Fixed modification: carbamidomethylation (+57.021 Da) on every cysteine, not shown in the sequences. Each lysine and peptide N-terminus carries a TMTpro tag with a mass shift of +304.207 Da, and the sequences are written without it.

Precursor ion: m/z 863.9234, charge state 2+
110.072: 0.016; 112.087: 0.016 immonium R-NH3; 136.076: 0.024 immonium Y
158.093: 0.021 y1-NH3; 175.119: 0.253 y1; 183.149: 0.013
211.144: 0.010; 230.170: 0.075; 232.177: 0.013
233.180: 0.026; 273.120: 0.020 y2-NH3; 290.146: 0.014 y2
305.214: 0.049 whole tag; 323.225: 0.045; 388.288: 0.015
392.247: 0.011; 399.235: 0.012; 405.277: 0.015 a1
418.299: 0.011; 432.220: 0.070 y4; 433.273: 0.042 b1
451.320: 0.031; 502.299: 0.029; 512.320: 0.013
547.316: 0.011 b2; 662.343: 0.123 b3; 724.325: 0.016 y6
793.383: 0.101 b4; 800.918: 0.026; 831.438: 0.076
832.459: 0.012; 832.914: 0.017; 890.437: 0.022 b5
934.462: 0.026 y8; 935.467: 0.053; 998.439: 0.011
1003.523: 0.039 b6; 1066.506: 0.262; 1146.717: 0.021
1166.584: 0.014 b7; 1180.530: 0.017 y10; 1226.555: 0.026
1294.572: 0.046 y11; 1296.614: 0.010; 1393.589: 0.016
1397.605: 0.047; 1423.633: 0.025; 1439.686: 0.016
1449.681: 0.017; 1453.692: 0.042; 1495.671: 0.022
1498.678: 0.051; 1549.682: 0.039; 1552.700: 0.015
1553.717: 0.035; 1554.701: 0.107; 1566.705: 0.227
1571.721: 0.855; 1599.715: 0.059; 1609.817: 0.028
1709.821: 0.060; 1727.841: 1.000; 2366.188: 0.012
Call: QNDMPIYEAADR
Confidence: 99%
PTMs: only the fixed ones | Monoisotopic mass: 1725.8317 Da | Precursor mass error: +0.3 ppm | Share of listed intensity explained: 21% | Backbone bonds with an ion: 10 of 11 | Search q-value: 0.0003 | From protein: E3 ubiquitin-protein ligase UBR4 (UBR4, A0A9F5IM08) | Observed mass: 1725.832 Da

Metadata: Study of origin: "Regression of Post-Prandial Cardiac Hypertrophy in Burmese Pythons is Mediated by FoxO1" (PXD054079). The biological material was derived from Python bivittatus. Sample conditions: material: heart ventricle tissue; mixed: pooled feeding timepoints (TMT multiplex). The digesting enzyme was trypsin. Acquisition instrument: Q Exactive HF-X. Charge deconvolution was applied to those fragments whose charge was readable.